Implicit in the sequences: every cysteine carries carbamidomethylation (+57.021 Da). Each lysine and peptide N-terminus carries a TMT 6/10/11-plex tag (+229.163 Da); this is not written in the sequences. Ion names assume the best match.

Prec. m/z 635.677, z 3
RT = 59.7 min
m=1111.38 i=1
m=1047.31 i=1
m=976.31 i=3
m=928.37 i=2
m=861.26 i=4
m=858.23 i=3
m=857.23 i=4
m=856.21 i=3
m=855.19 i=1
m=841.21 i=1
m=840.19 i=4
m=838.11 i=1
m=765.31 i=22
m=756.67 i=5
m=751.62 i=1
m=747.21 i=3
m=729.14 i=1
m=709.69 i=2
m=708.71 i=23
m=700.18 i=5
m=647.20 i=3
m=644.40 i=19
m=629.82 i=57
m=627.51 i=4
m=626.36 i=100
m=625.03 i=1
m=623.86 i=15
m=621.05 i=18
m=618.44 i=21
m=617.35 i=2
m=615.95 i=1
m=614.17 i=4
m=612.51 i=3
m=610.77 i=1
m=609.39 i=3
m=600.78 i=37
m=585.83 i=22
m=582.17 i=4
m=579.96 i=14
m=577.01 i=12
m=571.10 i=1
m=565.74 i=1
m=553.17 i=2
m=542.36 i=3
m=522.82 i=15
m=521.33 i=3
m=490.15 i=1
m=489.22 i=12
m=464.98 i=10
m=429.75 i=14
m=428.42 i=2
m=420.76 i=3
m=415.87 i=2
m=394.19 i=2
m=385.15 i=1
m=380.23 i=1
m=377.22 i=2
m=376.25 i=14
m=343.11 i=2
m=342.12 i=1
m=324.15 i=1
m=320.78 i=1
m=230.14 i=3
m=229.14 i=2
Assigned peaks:
mz,ion
376.25,y1
489.22,y2
618.44,y3
747.21,y4
861.26,y5
976.31,y6
553.17,b3
394.19,b5++
429.75,b6++
464.98,b7++
522.82,b8++
579.96,b9++
644.40,b10++
708.71,b11++
765.31,b12++
420.76,b6-H2O++
629.82,p-H2O+++
377.22,y1 isotope
490.15,y2 isotope
Suggested sequence: SVHSFAADNEELK
ID confidence: 99%
Monoisotopic mass: 1904.0045 Da
Measured neutral mass: 1904.009 Da

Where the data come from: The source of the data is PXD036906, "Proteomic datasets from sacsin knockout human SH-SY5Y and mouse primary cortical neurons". Taxonomy: Mus musculus. Digestion: trypsin. Fragmentation = CID. MS2 resolution: low (0.5 m/z tolerance).